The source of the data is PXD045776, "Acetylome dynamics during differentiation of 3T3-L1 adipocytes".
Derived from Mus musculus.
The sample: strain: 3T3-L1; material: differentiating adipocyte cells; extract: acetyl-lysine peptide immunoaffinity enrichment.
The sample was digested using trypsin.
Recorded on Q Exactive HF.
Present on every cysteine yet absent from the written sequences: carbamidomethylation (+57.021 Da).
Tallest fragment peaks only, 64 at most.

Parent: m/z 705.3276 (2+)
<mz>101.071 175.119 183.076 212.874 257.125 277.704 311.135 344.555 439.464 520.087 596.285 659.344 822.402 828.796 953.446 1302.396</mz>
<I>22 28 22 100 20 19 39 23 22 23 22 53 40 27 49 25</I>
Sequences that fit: {"EAQQMYGGK(ac)EAR": 0.90}
Chemical formula: C58H92N18O21S
Monoisotopic mass: 1408.6405 Da
Error: +0.1 ppm
Backbone bonds with an ion: 4 of 11
From protein: Prostaglandin E synthase 2 (Ptges2, Q8BWM0)
Location: 216-227
Organism: Mus musculus
Residues the ladder does not order: E1-Q4, G7-A11
Assignments: 175.119 (y1), 659.344 (y6), 822.402 (y7), 953.446 (y8), 596.285 (y10-18^2), 183.076 (b2-18), 311.135 (b3-18), 257.125 (internal QQ), 101.071 (imm(Q))